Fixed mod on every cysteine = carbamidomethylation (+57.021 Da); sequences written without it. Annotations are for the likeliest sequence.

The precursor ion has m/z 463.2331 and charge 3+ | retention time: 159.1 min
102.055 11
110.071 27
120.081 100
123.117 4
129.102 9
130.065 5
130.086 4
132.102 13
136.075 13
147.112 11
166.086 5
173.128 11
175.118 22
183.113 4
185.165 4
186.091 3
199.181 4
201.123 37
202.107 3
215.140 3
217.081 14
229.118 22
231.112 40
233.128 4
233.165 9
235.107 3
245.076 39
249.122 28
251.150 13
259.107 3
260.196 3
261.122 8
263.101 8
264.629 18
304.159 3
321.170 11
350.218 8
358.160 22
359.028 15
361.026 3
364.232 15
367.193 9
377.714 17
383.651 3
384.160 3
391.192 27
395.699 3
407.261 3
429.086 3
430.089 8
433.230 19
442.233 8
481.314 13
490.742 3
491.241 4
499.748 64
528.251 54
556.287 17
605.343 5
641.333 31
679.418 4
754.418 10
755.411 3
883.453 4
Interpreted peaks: 175.118 = y1 +R | 304.159 = y2 +E | 391.192 = y3 +S | 528.251 = y4 +H | 264.629 = y4++ | 641.333 = y5 +L | 321.170 = y5++ | 754.418 = y6 +L | 377.714 = y6++ | 883.453 = y7 +E | 442.233 = y7++ | 499.748 = y8++ +D | 556.287 = y9++ +I | 433.230 = y7-H2O++ | 490.742 = y8-H2O++ | 259.107 = b2-H2O | 102.055 = a1 | 249.122 = a2 | 201.123 = int(ID-CO) | 217.081 = int(SE) | 229.118 = int(ID) | 245.076 = int(DE) | 251.150 = int(LH) | 358.160 = int(IDE) | 364.232 = int(LLH) | 110.071 = immonium H | 120.081 = immonium F | 491.241 = y8-H2O++ M+1
Candidates:
- EFIDELLHSER (0.99)
Mods: none; Formula: C61H94N16O21; Mass error: -0.3 ppm; Intensity explained: 72%; Bonds covered: 9 of 10; From protein: Pre-mRNA-splicing factor 38A (PRPF38A, Q8NAV1); Protein's organism: Homo sapiens; Neutral mass: 1386.677 Da; Order not fixed by the main ion series: E1-F2

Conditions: Derived from Homo sapiens. Fragmentation was carried out by HCD.